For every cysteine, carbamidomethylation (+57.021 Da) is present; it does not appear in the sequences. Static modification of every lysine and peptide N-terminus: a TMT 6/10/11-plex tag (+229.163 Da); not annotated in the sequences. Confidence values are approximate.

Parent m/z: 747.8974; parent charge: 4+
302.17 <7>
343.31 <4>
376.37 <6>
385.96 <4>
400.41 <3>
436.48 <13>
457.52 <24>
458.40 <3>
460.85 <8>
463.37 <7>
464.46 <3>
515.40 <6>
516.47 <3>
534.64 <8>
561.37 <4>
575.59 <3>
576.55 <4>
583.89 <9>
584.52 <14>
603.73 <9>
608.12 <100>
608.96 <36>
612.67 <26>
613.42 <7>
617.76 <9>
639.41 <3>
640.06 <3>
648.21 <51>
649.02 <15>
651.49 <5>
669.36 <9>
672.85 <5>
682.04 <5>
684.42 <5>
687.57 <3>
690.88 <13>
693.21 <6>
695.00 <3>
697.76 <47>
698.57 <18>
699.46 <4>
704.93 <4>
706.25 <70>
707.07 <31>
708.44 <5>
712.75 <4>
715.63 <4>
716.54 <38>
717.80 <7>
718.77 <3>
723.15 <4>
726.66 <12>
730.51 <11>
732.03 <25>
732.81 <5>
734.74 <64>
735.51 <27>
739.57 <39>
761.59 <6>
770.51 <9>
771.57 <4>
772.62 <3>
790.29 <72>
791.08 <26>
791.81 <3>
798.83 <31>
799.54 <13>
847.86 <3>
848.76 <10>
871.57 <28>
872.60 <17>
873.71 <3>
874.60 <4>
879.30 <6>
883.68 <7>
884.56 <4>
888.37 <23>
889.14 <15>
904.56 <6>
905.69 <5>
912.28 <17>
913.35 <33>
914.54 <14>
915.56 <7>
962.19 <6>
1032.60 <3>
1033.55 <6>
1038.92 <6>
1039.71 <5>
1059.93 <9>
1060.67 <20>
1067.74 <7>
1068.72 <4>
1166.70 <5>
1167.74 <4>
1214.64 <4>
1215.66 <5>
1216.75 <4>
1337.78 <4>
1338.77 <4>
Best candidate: AVQGGGATPVVGAVQGPVPGM(ox)PPM(ox)TQAPR [secure, 99%]
PTMs: oxidation on M21 and oxidation on M24 | Chemical formula: C126[13C]4H215N36[15N]O39S2 | Calculated monoisotopic mass: 2987.5524 Da | Mass error: +2.7 ppm | Protein: U1 small nuclear ribonucleoprotein A (SNRPA, P09012) | Position in protein: 124-152 | Organism: Homo sapiens | Neutral mass: 2987.560 Da | Order not shown by the fragments: A1-V2, Q3-A7, P9-V10, P17-V18, P19-G20, P22-Q26, A27-R29
Matched peaks: y3 (343.31), b2 (400.41), b8^2+ (436.48), y8^2+ (457.52), b10^2+ (534.64), y11^2+ (608.12), b12^2+ (612.67), b13^2+ (648.21), b14^2+ (697.76), y13^2+ (706.25), y14^2+ (734.74), b7 (770.51), b7 iso1 (771.57), b16^2+ (790.29), y15^2+ (798.83), y7-NH3 (799.54), b8 (871.57), b8 iso1 (872.60), y17^2+ (883.68), b18^2+ (888.37), y18^2+ (912.28), y8 (913.35), y8 iso1 (914.54), y21^2+ (1059.93), y9 (1060.67), b10 (1067.74), b10 iso1 (1068.72), b11 (1166.70), b11 iso1 (1167.74), y11 (1214.64)

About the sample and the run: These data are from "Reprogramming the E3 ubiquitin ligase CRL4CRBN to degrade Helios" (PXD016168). The sample comes from Homo sapiens. Recorded for this sample: run type: fraction series; strain: Jurkat; material: cells; health: T-cell acute lymphoblastic leukemia cell line; time: 4 hours; tmt channels: vehicle (DMSO) x3, ALV1 1 µM, ALV2 1 µM; fraction: 20. enzyme=trypsin. Data were collected with CID fragmentation on Orbitrap Fusion Lumos. Expect fragment mass errors of up to 0.5 m/z.